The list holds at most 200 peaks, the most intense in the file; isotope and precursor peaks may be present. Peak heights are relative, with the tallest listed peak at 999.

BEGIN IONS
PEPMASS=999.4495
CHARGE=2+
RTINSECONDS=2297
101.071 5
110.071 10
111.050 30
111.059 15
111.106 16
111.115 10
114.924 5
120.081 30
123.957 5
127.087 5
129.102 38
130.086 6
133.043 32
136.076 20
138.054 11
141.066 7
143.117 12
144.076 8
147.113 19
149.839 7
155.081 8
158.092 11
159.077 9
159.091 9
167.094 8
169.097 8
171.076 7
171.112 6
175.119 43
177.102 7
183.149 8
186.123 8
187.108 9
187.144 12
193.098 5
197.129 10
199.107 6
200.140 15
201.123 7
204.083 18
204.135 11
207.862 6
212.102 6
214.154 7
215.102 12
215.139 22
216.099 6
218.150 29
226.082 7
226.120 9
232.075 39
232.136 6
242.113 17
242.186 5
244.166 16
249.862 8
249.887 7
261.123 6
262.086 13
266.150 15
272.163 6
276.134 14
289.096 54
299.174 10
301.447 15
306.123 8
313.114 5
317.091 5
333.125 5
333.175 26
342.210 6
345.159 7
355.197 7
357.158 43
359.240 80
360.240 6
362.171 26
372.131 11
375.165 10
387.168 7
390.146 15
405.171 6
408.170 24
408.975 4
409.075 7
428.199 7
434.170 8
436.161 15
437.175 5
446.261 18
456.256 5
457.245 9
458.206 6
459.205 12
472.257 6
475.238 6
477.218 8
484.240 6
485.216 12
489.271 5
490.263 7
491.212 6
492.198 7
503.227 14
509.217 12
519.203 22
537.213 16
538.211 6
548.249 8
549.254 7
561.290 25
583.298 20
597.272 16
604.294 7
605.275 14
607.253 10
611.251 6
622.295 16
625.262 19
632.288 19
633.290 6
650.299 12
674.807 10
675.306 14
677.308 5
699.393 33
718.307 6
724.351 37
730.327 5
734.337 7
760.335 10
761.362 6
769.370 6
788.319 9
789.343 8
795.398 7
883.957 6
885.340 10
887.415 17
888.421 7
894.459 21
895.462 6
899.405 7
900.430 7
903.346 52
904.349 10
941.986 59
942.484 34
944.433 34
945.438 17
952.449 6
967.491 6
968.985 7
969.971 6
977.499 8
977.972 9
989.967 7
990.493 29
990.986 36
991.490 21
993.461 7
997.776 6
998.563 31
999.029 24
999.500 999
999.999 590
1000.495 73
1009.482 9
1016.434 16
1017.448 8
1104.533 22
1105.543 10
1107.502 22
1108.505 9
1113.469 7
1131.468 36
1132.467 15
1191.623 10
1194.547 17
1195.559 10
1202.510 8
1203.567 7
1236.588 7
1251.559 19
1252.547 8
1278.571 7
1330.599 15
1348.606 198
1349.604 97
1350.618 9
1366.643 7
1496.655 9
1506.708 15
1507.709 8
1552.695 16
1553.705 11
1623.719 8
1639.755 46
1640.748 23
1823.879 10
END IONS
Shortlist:
1. LTC[+57.0215]AGFPGSYGYYDIDAK, near certain, 99%
Mods: carbamidomethylation on C3; Chemical formula: C91H128N20O29S; Theoretical neutral mass: 1996.8877 Da; Precursor error: -1.6 ppm; Share of listed intensity explained: 24%; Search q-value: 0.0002; Observed mass: 1996.884 Da; Order taken from the database: L1-T2, G8-S9
Annotation: 120.081 -> imm(F); 129.102 -> y1-H2O+; 130.086 -> y1-NH3+; 133.043 -> imm(C(cam)); 136.076 -> imm(Y); 147.113 -> y1+; 187.144 -> a2+; 197.129 -> b2-H2O+; 200.140 -> y2-H2O+; 201.123 -> y2-NH3+; 215.139 -> b2+; 218.150 -> y2+; 242.113 -> internal-PGS; 276.134 -> internal-AGF; 289.096 -> internal-C[+57.0215]AG; 333.125 -> internal-TC[+57.0215]A; 333.175 -> y3+; 357.158 -> b3-H2O+; 375.165 -> b3+; 390.146 -> internal-TC[+57.0215]AG; 428.199 -> b4-H2O+; 446.261 -> y4+; 485.216 -> b5-H2O+; 503.227 -> b5+; 561.290 -> y5+; 625.262 -> internal-PGSYGY; 632.288 -> b6-H2O+; 633.290 -> b6-H2O+ M+1; 650.299 -> b6+; 674.807 -> y12++; 675.306 -> y12++ M+1; 724.351 -> y6+; 887.415 -> y7+; 888.421 -> y7+ M+1; 944.433 -> y8+; 945.438 -> y8+ M+1; 1107.502 -> y9+; 1108.505 -> y9+ M+1; 1251.559 -> y11+; 1330.599 -> y12-H2O+; 1348.606 -> y12+; 1349.604 -> y12+ M+1; 1350.618 -> y12+ M+2; 1552.695 -> y14+; 1553.705 -> y14+ M+1; 1623.719 -> y15+

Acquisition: The sample was prepared from Equus caballus. The study examines how the proteome and transcriptome of the equine embryo change during maternal recognition of pregnancy. Embryos were collected by uterine flushing from mares on days 10 to 13 after ovulation, and proteins were compared mainly between small (≤5 mm) and large (≥7 mm) embryos. Sample conditions: material: embryo (conceptus). Protein digestion was performed with trypsin. The peptide ions were fragmented by HCD; the mass spectrometer was Q Exactive HF.